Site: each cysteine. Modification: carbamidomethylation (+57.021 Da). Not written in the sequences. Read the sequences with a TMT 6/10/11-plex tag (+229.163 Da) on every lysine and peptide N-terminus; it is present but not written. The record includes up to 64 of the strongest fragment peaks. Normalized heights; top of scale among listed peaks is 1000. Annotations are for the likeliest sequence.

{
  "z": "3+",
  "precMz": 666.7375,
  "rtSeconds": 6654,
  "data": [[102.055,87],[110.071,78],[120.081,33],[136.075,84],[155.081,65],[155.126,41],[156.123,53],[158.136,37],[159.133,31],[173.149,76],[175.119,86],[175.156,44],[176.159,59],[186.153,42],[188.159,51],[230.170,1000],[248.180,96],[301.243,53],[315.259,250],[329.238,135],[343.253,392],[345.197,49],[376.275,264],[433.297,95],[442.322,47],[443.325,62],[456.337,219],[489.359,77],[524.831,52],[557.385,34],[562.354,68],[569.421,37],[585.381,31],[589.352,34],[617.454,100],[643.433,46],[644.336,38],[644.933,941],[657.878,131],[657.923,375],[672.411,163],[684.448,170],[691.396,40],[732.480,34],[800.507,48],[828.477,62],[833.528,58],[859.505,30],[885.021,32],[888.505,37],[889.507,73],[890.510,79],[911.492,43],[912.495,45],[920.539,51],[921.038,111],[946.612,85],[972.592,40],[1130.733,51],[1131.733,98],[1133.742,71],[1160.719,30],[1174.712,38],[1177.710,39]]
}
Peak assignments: 376.28 = y1 +K, 562.35 = y2 +W, 691.40 = y3 +E, 524.83 = y4++ +K, 589.35 = y5++ +E, 657.88 = y6++ +H, 828.48 = y9++ +ILD, 343.25 = b1 +I, 456.34 = b2 +I, 569.42 = b3 +L, 684.45 = b4 +D, 315.26 = a1, 102.06 = imm. E, 110.07 = imm. H, 230.17 = tag ion
Top candidate: IILDHEKEWK [0.99]
Elemental formula: C85[13C]12H155N18[15N]3O23
Monoisotopic mass: 1997.1918 Da
Explained intensity: 41%
Cleavages seen: 9 of 9
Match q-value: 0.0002
Protein: Arginine--tRNA ligase, cytoplasmic (Rars1, Q9D0I9)
Location: 564-573
Taxon: Mus musculus
Precursor neutral mass: 1997.191 Da
Stretches of unproven order: none

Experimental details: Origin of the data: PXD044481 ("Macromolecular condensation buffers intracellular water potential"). The sample under study is from Mus musculus. Recorded for this sample: material: primary lung fibroblasts; tmt channels: control, hypoosmotic, hyperosmotic, low temperature, high temperature (duplicates) mixed in one run. The peptides result from digestion with trypsin. Instrument used: Q Exactive. Fragmentation used: HCD.